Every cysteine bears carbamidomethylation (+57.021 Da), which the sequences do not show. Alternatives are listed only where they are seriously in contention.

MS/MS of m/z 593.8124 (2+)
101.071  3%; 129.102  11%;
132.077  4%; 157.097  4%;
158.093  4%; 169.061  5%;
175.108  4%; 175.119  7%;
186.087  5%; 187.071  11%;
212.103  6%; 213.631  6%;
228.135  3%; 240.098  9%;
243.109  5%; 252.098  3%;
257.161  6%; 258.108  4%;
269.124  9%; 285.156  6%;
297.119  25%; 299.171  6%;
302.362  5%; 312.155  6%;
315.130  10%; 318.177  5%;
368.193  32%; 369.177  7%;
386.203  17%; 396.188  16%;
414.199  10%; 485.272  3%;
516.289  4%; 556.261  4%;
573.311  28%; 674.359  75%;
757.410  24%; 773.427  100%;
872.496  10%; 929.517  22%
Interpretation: EGAGVVTGNNLR, 50%; or EGAGVVTGNNIR, 50%
Observed mass: 1185.610 Da
Fragment matches (top candidate):
101.071  3% <unknown>; 129.102  11% <int(GV-CO)>;
132.077  4% <unknown>; 157.097  4% <int(GV)>;
158.093  4% <y1-NH3>; 169.061  5% <b2-H2O>;
175.108  4% <unknown>; 175.119  7% <y1>;
186.087  5% <int(GAG)>; 187.071  11% <b2>;
212.103  6% <unknown>; 213.631  6% <unknown>;
228.135  3% <int(NL)>; 240.098  9% <b3-H2O>;
243.109  5% <unknown>; 252.098  3% <unknown>;
257.161  6% <unknown>; 258.108  4% <b3>;
269.124  9% <unknown>; 285.156  6% <int(GAGV)>;
297.119  25% <b4-H2O>; 299.171  6% <unknown>;
302.362  5% <unknown>; 312.155  6% <unknown>;
315.130  10% <b4>; 318.177  5% <unknown>;
368.193  32% <unknown>; 369.177  7% <unknown>;
386.203  17% <a5>; 396.188  16% <b5-H2O>;
414.199  10% <b5>; 485.272  3% <unknown>;
516.289  4% <y4>; 556.261  4% <unknown>;
573.311  28% <y5>; 674.359  75% <y6>;
757.410  24% <unknown>; 773.427  100% <y7>;
872.496  10% <y8>; 929.517  22% <y9>

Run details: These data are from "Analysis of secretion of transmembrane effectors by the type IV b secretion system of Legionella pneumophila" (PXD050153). Sample from Legionella pneumophila. Enzyme used for proteolysis: trypsin. MS instrument: Q Exactive | fragmentation: HCD.